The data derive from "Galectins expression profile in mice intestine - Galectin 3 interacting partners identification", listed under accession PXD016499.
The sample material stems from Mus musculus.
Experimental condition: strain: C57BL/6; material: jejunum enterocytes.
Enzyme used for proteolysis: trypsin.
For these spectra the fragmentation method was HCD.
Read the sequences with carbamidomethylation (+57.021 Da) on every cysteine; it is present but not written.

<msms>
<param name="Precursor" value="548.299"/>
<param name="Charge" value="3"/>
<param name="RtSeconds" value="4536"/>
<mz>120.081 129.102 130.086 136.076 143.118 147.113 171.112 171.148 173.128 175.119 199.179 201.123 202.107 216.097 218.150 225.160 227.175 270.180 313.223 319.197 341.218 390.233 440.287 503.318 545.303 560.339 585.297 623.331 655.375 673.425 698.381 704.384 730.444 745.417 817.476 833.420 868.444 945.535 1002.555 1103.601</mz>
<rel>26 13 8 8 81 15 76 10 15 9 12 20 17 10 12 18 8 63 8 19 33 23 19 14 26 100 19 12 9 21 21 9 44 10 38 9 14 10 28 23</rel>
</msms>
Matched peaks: no assignments
Likeliest peptide: none found
Precursor neutral mass: 1641.875 Da